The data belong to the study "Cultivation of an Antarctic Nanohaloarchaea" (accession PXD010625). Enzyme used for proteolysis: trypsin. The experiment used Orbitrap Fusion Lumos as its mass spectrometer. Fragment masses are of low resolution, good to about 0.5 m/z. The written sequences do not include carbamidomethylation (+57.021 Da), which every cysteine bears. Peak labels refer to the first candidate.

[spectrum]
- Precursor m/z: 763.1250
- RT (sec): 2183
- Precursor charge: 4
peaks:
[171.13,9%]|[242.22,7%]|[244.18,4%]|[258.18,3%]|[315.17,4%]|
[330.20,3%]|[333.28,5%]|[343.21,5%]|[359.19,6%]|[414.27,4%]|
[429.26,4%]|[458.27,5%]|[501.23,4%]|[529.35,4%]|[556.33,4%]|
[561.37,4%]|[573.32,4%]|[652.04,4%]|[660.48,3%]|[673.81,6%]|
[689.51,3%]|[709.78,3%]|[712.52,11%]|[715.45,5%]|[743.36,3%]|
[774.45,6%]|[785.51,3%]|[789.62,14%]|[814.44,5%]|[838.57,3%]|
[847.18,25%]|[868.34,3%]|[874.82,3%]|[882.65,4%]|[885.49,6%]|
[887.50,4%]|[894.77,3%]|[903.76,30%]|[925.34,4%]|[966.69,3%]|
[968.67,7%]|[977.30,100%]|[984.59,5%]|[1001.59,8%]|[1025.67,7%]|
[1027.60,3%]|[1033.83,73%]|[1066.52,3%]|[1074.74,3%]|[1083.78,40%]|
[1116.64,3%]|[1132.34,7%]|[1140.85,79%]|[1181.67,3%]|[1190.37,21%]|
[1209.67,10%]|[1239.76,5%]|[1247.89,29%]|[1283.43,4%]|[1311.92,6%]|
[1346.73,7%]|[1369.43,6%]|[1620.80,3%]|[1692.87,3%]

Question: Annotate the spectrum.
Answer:
m/z 171.13: b2
m/z 242.22: b3
m/z 315.17: y3-H2O
m/z 333.28: y3
m/z 556.33: b7
m/z 561.37: y5
m/z 660.48: y6
m/z 774.45: y7
m/z 789.62: y14++
m/z 847.18: y15++
m/z 885.49: b10
m/z 887.50: y8
m/z 903.76: y16++
m/z 977.30: y17++
m/z 1001.59: y9
m/z 1033.83: y18++
m/z 1140.85: y20++
m/z 1190.37: y21++
m/z 1209.67: y11
m/z 1247.89: y22++
m/z 1283.43: y23++
m/z 1311.92: y24++
m/z 1346.73: y12
m/z 1369.43: y25++
m/z 1692.87: y15

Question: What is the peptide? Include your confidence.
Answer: AVAADGADVDVIFIDCAHAHNLNVLDSAR 0.99